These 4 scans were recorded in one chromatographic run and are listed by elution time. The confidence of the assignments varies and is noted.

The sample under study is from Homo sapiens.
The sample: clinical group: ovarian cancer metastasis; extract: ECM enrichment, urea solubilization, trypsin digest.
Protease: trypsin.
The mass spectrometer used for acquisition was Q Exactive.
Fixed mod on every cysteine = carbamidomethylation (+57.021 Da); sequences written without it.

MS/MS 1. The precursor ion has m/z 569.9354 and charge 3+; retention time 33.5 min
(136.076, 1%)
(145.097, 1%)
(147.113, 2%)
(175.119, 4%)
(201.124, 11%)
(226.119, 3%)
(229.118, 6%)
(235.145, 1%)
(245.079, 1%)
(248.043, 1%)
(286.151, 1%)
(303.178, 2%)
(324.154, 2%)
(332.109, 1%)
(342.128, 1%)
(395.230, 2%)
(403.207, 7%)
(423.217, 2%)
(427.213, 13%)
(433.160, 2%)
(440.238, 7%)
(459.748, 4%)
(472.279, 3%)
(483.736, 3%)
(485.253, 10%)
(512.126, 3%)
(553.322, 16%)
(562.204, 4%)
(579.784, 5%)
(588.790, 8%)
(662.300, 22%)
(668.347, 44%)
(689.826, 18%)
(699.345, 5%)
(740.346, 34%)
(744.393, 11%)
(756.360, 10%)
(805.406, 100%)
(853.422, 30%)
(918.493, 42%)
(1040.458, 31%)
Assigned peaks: 175.119 (y(1) +R) | 303.178 (y(2) +Q) | 440.238 (y(3) +H) | 553.322 (y(4) +L) | 668.347 (y(5) +D) | 805.406 (y(6) +H) | 403.207 (y(6) 2+) | 918.493 (y(7) +I) | 459.748 (y(7) 2+) | 588.790 (y(9) 2+ +EE) | 689.826 (y(11) 2+ +SD) | 740.346 (y(12) 2+ +T) | 229.118 (b(2) +VE) | 1040.458 (b(9)) | 286.151 (y(2)-NH3) | 579.784 (y(9)-H2O 2+) | 201.124 (a(2)) | 245.079 (DE internal) | 332.109 (SDE internal) | 433.160 (ETSD internal)
Peptide matches:
1. VETSDEEIHDLHQR - 99%
Explained intensity: 73%; Backbone bonds with an ion: 10 of 13

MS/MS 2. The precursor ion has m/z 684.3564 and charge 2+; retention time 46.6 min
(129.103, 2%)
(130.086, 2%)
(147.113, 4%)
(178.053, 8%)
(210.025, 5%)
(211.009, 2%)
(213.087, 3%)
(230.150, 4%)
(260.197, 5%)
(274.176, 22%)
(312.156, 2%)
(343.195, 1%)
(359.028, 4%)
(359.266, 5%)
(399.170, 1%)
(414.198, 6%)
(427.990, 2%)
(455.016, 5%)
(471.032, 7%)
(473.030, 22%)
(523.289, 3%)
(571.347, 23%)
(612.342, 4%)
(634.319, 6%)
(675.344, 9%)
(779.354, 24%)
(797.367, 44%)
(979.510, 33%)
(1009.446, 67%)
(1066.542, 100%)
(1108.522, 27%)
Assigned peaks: no ion series assigned
Peptide matches: unidentified

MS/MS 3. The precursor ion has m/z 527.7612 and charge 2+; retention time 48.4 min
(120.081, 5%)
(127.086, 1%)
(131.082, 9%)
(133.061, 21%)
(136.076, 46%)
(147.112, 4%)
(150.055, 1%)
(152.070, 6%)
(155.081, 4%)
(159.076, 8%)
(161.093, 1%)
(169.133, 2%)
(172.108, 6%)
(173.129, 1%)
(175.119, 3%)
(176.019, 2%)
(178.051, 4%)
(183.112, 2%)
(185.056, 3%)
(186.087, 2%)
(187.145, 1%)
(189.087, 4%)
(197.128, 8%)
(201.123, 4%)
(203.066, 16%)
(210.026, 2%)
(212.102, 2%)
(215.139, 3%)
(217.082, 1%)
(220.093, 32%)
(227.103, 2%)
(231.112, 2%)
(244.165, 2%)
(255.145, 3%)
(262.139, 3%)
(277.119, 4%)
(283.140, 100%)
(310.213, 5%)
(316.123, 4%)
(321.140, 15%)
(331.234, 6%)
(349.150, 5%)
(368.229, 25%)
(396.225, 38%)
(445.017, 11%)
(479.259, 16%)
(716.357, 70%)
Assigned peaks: no ion series assigned
Peptide matches: none found

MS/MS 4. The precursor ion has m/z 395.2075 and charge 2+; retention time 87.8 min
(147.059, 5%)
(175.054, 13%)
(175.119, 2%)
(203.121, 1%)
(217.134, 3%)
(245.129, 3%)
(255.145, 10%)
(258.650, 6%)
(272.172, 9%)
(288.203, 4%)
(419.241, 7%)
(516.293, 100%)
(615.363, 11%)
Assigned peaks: 175.119 (y(1) +R) | 288.203 (y(2) +L) | 419.241 (y(3) +M) | 516.293 (y(4) +P) | 258.650 (y(4) 2+) | 217.134 (ML-CO internal) | 245.129 (ML internal)
Peptide matches:
1. MAAPMLR - 75%
2. NGTPFPR with an M+1 precursor - 10%
More than one peptide fits the precursor and some of the fragments.